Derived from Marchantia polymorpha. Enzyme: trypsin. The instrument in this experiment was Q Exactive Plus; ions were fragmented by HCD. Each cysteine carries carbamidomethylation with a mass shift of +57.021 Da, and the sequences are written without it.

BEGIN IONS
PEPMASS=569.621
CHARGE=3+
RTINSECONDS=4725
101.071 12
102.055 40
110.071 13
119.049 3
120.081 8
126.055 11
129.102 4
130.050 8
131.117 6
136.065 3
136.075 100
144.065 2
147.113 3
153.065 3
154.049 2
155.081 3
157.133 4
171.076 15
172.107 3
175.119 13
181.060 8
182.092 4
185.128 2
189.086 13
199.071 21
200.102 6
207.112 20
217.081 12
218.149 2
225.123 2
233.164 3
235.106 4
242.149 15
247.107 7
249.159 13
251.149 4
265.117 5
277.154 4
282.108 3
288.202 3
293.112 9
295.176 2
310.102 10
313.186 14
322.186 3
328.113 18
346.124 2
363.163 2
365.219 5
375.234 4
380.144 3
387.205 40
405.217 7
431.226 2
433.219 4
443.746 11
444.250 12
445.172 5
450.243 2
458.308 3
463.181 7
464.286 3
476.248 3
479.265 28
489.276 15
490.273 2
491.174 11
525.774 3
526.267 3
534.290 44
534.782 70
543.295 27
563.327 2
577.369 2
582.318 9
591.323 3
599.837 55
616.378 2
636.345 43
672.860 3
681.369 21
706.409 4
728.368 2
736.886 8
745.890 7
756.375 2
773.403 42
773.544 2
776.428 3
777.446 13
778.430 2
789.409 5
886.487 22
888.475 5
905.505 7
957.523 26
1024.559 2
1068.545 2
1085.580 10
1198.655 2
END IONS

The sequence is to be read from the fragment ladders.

The precursor sits at m/z 569.621 with charge 3+, so the neutral mass is 1705.841 Da.

y ladder as read from the C-terminus, with water plus a proton (19.018) as the base:
y1 175.119: +156.101 = R
y2 288.202: +113.083 = L/I
y3 375.234: +87.032 = S
y4 489.276: +114.042 = N
y5 636.345: +147.069 = F
y6 773.403: +137.058 = H
y7 886.487: +113.084 = L/I
y8 957.523: +71.036 = A
y9 1085.580: +128.057 = Q
y10 1198.655: +113.075 = L/I
Remainder from the last y ion to MH+: 508.19 = a gap (residues unknown)

Starting from a proton (1.007), the b series reads from the N-terminus:
b2 217.081: +216.074 = a gap that may be D + T, or E + S (this step gives no order)
b3 346.124: +129.043 = E

From b 346.124, y 1198.655 and the neutral mass: 163.08 = Y

Combined: (216.074 Da)EYLQALHFNSLR. These steps give only the mass of each gap. L is written for L/I.

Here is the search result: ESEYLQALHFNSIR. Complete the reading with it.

The gap of 216.074 is ES, calculated 216.075.
Total: 1705.842 Da calculated, 1705.841 Da from the precursor.

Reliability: 99%
Peak identities: 101.071 = imm. Q; 102.055 = a1+; 110.071 = imm. H; 120.081 = imm. F; 136.075 = imm. Y; 157.133 = int. AL-CO; 172.107 = int. QA-CO; 175.119 = y1+; 185.128 = int. AL; 189.086 = a2+; 199.071 = b2-H2O+; 200.102 = int. QA; 217.081 = b2+; 242.149 = int. LQ; 249.159 = int. YL-CO; 251.149 = int. LH; 265.117 = int. EY-CO; 277.154 = int. YL; 288.202 = y2+; 293.112 = int. EY; 313.186 = int. LQA; 322.186 = int. ALH; 328.113 = b3-H2O+; 346.124 = b3+; 375.234 = y3+; 380.144 = int. SEY; 387.205 = y6++; 443.746 = y7++; 444.250 = y7++ isotope; 450.243 = int. QALH; 476.248 = int. YLQA; 479.265 = y8++; 489.276 = y4+; 491.174 = b4-H2O+; 534.290 = y9-H2O++; 534.782 = y9-NH3++; 543.295 = y9++; 591.323 = y10-NH3++; 599.837 = y10++; 636.345 = y5+; 672.860 = y11-NH3++; 681.369 = y11++; 736.886 = y12-H2O++; 745.890 = y12++; 756.375 = y6-NH3+; 773.403 = y6+; 789.409 = y13++; 886.487 = y7+; 957.523 = y8+; 1085.580 = y9+; 1198.655 = y10+
Further peaks fit a co-eluting peptide: SFQAELVFAK, 2+, precursor 570.31. Ions: 147.113 = y1+; 218.149 = y2+; 235.106 = b2+; 363.163 = b3+; 365.219 = y3+; 464.286 = y4+; 577.369 = y5+; 706.409 = y6+; 777.446 = y7+; 905.505 = y8+